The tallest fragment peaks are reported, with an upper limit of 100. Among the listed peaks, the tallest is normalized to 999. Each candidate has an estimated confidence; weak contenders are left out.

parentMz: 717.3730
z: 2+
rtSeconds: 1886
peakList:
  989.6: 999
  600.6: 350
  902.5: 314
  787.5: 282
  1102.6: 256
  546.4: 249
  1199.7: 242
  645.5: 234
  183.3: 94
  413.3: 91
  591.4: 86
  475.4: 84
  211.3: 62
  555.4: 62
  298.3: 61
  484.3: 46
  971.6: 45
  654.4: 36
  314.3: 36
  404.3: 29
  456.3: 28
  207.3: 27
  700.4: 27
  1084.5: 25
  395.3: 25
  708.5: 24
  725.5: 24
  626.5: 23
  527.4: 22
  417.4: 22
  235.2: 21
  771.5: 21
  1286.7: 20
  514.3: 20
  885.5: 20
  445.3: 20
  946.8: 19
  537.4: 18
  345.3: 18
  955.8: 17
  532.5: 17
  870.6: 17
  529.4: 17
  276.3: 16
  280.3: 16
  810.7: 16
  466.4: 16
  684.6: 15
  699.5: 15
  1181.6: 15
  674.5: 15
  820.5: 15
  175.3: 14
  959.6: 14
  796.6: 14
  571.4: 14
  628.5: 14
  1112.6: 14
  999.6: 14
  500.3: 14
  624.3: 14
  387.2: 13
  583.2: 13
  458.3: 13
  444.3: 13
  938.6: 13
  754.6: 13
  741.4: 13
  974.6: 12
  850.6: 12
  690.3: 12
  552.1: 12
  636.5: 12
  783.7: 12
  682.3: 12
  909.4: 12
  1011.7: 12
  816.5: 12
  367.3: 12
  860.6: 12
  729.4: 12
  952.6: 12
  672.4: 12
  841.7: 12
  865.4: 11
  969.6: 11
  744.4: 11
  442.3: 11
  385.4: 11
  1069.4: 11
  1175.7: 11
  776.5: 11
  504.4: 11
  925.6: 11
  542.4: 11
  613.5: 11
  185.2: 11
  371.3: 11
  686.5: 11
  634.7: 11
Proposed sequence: FSPLSDAAVAAQTR
P(correct): 0.99
Modified residues: none | Theoretical neutral mass: 1432.7310 Da | Precursor mass error: +0.3 ppm | Neutral mass: 1432.731 Da | Order not shown by the fragments: Q12-R14
Labelled peaks: 989.6 -> y10; 600.6 -> y12 2+; 902.5 -> y9; 787.5 -> y8; 1102.6 -> y11; 546.4 -> y5; 1199.7 -> y12; 645.5 -> y6; 591.4 -> y12-H2O 2+; 475.4 -> y4; 971.6 -> y10-H2O; 314.3 -> b3-H2O; 404.3 -> y3; 207.3 -> a2; 700.4 -> b7-H2O; 1084.5 -> y11-H2O; 708.5 -> parent-H2O 2+; 417.4 -> a4; 235.2 -> b2; 771.5 -> b8-H2O; 1286.7 -> y13; 514.3 -> b5-H2O

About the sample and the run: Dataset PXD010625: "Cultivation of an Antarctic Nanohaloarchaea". Recorded for this sample: run type: fraction series; organism: Candidatus Nanohaloarchaeum antarcticus with Halorubrum lacusprofundi (enrichment co-culture); material: cells (whole cell protein extract); extract: SDS-PAGE gel slice, in-gel trypsin digest; fraction: gel slice below 52 kDa. Protease for the digest: trypsin. Analysis was carried out on Orbitrap Fusion Lumos. Fragments were measured at unit resolution, so match them within 0.5 m/z.